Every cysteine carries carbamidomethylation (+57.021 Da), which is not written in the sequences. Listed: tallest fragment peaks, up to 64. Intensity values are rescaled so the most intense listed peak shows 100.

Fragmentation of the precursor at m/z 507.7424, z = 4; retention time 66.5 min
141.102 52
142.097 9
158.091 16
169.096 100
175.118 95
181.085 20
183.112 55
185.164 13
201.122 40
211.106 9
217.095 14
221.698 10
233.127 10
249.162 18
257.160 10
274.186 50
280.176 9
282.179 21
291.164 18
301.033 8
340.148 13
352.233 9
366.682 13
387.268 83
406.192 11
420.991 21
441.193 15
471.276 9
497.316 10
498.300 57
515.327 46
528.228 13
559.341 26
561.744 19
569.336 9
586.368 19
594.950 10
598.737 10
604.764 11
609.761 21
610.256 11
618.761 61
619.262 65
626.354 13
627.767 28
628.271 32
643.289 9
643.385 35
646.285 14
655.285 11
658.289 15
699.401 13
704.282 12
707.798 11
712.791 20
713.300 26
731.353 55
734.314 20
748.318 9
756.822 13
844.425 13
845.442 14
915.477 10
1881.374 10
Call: EVELKNPYENMGAQLVR with a calcium ion in place of two protons (+37.947 Da); the site is not settled
Assignment confidence: high, 90%
Competing matches: n/a
Protein's organism: Nitrospira moscoviensis | Precursor neutral mass: 2026.940 Da
Labelled peaks:
ion	m/z
y1	175.118
y2	274.186
y3	387.268
y4	515.327
y5	586.368
y6	643.385
y9²⁺	528.228
y10²⁺	609.761
y11²⁺	658.289
b10²⁺	627.767
y1-NH3	158.091
y2-NH3	257.160
y4-H2O	497.316
y4-NH3	498.300
y5-NH3	569.336
y6-NH3	626.354
b2-H2O	211.106
b3-H2O	340.148
b5-H2O²⁺	291.164
b9-H2O²⁺	561.744
b10-H2O²⁺	618.761
b12-H2O²⁺	712.791
a2	201.122
b10-H2O²⁺+i	619.262
b10²⁺+i	628.271

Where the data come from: The sample was prepared from Nitrospira moscoviensis. Conditions of this sample: run type: fraction series; strain: M-1; genome: NZ_CP011801.1; material: cells; medium: NOB mineral salts medium with nitrite; setting: membrane bioreactor, steady state; extract: soluble protein fraction, high pH reversed-phase fractionated; fraction: high pH fraction 4. Digestion protease: trypsin. Mass spectrometer used: Q Exactive.